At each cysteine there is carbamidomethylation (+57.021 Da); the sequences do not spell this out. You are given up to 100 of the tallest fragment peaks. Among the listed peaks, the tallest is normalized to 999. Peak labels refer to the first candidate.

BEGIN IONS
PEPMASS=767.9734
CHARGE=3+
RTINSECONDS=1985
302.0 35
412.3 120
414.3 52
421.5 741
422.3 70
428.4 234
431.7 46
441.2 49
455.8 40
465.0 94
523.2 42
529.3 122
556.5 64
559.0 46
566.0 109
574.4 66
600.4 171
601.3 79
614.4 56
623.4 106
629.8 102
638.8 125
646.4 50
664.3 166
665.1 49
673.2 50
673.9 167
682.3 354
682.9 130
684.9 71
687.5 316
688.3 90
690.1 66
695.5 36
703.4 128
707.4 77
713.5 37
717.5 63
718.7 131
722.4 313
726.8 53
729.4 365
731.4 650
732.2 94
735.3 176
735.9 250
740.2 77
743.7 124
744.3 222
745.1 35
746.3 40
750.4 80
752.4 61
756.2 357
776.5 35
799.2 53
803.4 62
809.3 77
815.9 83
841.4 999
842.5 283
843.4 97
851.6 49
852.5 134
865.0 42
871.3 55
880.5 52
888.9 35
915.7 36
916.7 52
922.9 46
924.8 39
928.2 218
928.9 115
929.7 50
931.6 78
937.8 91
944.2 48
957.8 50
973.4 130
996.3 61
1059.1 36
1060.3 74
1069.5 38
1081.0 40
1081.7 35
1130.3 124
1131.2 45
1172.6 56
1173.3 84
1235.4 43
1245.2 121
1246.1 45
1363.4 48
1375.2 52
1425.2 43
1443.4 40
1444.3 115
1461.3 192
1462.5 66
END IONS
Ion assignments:
mz,ion
428.4,y4
600.4,y6 +GD
744.3,y8 +GS
841.4,y9 +P
421.5,y9 2+
928.2,y10 +S
465.0,y10 2+
529.3,y11 2+ +E
1172.6,y12 +D
743.7,y15 2+ +KDA
809.3,y16 2+ +M
664.3,y19 3+ +EDE
441.2,b4
815.9,b7 +DEM
944.2,b8 +K
1130.3,b10 +DA
566.0,b10 2+
1245.2,b11 +D
623.4,b11 2+
1461.3,b13 +ES
731.4,b13 2+
880.5,b17 2+
937.8,b18 2+ +D
973.4,b19 2+ +A
574.4,b11-H3PO4 2+
638.8,b12-H3PO4 2+
1363.4,b13-H3PO4
1443.4,b13-H2O
682.3,b13-H3PO4 2+
722.4,b13-H2O 2+
888.9,b18-H3PO4 2+
928.9,b18-H2O 2+
687.5,y7 or b12 2+
601.3,y6 M+1
842.5,y9 M+1
1131.2,b10 M+1
1246.1,b11 M+1
1462.5,b13 M+1
Potential peptides:
  SGS[Phospho]EDEMKDADESPGSGDAPLK (50%)
  S[Phospho]GSEDEMKDADESPGSGDAPLK (50%)
Source protein: Calmegin (Clgn, P52194)
Location: 580-601
Organism: Mus musculus
Neutral mass: 2300.898 Da

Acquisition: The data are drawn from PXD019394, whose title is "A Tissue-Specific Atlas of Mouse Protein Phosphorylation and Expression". Origin (species): Mus musculus. Sample conditions: run type: fraction series; material: testis; extract: phosphopeptides, SCX-IMAC enrichment; fraction: 8. Digestion enzyme: trypsin. Fragmentation by CID; spectra measured on LTQ Orbitrap. Fragments were measured at unit resolution, so match them within 0.5 m/z.